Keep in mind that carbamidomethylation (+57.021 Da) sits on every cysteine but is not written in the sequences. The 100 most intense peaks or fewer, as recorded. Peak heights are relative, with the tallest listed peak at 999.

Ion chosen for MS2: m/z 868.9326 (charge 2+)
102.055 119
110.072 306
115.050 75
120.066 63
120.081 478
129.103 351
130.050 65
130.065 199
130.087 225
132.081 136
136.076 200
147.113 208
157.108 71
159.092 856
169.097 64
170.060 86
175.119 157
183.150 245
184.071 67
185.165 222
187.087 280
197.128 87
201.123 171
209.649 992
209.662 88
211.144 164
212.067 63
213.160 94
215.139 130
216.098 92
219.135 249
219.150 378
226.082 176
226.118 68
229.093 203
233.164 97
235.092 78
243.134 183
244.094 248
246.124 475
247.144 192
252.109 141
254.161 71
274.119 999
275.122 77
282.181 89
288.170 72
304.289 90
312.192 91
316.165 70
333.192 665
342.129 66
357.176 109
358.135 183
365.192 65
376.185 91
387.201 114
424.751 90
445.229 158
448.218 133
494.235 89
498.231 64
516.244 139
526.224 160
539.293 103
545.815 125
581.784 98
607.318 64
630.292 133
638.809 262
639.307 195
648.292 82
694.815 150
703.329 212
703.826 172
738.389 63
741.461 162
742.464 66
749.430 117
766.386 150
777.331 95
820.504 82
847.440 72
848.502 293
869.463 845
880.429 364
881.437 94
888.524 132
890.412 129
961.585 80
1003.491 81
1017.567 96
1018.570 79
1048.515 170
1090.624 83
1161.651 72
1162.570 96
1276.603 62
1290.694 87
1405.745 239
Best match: SWIELHNPANNELVT
Match confidence: 0.99
Mass error: -1.3 ppm | Backbone bonds with an ion: 11 of 14 | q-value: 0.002 | Neutral mass: 1735.851 Da | Cleavage: one end was not made by the enzyme
Peak labels:
102.055 y(1)-H2O
110.072 H immonium
120.066 y(1)
159.092 W immonium
201.123 y(2)-H2O
219.135 y(2)
246.124 a(2)
274.119 b(2)
275.122 b(2) iso1
357.176 internal NEL
358.135 internal NNE
365.192 internal LHN
387.201 b(3)
494.235 internal ELHN
498.231 b(4)-H2O
516.244 b(4)
526.224 internal PANNE
581.784 b(10)++
630.292 b(11)-NH3++
638.809 b(11)++
639.307 internal PANNEL
694.815 b(12)-NH3++
703.329 b(12)++
703.826 b(12)++ iso1
738.389 a(6)
766.386 b(6)
880.429 b(7)
881.437 b(7) iso1
1048.515 b(9)
1162.570 b(10)
1276.603 b(11)

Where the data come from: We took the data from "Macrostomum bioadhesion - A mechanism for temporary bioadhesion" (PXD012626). Taxon: Macrostomum lignano. Experimental condition: strain: DV1. Digestion protease: trypsin. Fragmentation by HCD; spectra measured on Q Exactive.